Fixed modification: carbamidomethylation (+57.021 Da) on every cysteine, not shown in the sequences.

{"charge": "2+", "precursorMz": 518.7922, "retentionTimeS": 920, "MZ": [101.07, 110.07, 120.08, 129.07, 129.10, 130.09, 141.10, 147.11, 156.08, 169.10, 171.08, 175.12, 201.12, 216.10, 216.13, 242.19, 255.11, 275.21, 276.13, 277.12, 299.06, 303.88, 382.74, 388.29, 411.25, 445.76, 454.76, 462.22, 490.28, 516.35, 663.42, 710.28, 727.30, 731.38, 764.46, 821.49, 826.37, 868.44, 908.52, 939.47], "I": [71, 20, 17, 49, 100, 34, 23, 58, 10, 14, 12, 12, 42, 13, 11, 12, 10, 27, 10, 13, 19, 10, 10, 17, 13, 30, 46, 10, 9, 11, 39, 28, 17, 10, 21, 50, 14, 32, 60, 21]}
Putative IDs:
1. GASGTFQLKK	high, 99%
Monoisotopic mass: 1035.5713 Da
Share of listed intensity explained: 69%
Species: Homo sapiens
Observed mass: 1035.570 Da
Residues whose order the peaks leave open: none
Fragment annotation: [(129.10, "y1-H2O+"), (101.07, "a2+"), (908.52, "y8+"), (147.11, "y1+"), (821.49, "y7+"), (129.07, "b2+"), (454.76, "y8++"), (663.42, "y5+"), (130.09, "y1-NH3+"), (445.76, "y8-H2O++"), (275.21, "y2+"), (764.46, "y6+"), (388.29, "y3+"), (120.08, "imm(F)"), (216.10, "b3+"), (411.25, "y7++"), (242.19, "LK internal"), (516.35, "y4+"), (382.74, "y6++"), (276.13, "FQ internal"), (255.11, "b4-H2O+"), (490.28, "y9++")]

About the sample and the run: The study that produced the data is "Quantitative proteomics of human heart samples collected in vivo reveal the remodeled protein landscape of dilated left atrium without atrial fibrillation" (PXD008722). This one is from Homo sapiens. Sample details: material: right atrium biopsy; clinical group: mitral valve regurgitation; fraction: 12. Protease used: trypsin. Fragment spectra were generated by HCD and measured on Q Exactive.